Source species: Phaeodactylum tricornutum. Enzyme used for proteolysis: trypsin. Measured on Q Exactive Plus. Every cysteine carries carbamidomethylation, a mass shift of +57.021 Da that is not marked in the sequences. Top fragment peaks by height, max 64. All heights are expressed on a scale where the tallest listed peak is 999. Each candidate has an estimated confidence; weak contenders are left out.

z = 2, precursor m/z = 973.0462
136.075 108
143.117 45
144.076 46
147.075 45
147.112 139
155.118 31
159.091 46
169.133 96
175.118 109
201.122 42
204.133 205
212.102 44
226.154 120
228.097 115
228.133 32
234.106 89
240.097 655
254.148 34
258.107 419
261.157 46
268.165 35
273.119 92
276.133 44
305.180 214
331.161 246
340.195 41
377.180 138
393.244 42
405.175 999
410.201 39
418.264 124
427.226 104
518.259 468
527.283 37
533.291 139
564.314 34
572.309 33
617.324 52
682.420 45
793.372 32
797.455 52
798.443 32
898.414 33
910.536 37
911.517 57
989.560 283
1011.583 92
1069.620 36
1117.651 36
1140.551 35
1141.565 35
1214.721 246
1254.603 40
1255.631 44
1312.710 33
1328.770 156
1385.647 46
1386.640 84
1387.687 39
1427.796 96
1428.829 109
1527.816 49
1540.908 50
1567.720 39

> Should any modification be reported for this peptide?
Yes, it has acetylation on the N-terminus.

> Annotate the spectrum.
147.112 -> y1 +K; 204.133 -> y2 +G; 305.180 -> y3 +T; 418.264 -> y4 +L; 533.291 -> y5 +D; 989.560 -> y9; 1117.651 -> y10 +K; 1214.721 -> y11 +P; 1540.908 -> y14 +IVN; 258.107 -> b2 +[Acetyl]-SQ; 405.175 -> b3 +F; 518.259 -> b4 +I; 617.324 -> b5 +V; 527.283 -> b9++; 1527.816 -> b13; 240.097 -> b2-H2O; 377.180 -> a3; 212.102 -> int. NP; 226.154 -> int. PK; 261.157 -> int. FI; 276.133 -> int. QF; 340.195 -> int. NPK; 572.309 -> int. PFLVD; 682.420 -> int. PKPFLV

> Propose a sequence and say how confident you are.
{"[Acetyl]-SQFIVNPKPFLVDLTGK": "99%"}

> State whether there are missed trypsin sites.
No site was missed.

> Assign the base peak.
m/z 405.175 is due to b3, that is, the first 3 residues (SQF), charge 1+.

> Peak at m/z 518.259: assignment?
Identity of m/z 518.259: b4 - the first 4 residues (SQFI), charge 1+.